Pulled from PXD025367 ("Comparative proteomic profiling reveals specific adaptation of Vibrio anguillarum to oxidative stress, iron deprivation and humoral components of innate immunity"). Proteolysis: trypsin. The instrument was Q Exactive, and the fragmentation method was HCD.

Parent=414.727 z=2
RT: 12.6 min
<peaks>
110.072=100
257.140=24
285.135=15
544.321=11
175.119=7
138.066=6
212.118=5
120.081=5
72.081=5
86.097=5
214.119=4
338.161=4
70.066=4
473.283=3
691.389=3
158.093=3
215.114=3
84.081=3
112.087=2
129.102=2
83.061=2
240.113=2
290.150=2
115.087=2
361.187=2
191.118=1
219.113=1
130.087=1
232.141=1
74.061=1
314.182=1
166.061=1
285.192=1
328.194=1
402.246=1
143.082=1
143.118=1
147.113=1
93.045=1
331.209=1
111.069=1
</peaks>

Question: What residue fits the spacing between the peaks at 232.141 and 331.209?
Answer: Observed 99.068, residue mass 99.068, matched to valine (V).

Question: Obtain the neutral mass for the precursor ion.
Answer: By the relation M = (m/z − 1.00728) × 2, M is 827.439 Da.

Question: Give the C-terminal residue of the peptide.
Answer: R, arginine.

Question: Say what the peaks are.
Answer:
* 110.072 = imm. H
* 257.140 = a2+
* 285.135 = b2+
* 544.321 = y6+
* 175.119 = y1+
* 120.081 = imm. F
* 72.081 = imm. V
* 214.119 = int(AAA)
* 338.161 = b3-H2O+
* 473.283 = y5+
* 691.389 = y7+
* 158.093 = y1-NH3+
* 215.114 = y2-NH3+
* 112.087 = imm. R-NH3
* 290.150 = int(FAA)
* 115.087 = int(AA-CO)
* 361.187 = int(FAAA)
* 191.118 = int(FA-CO)
* 219.113 = int(FA)
* 232.141 = y2+
* 314.182 = y3-NH3+
* 402.246 = y4+
* 143.082 = int(AA)
* 331.209 = y3+

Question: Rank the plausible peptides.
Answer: HFAAAVGR 0.99

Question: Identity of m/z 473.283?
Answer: Peak m/z 473.283 -> y5+: the last 5 residues (AAVGR), charge 1+.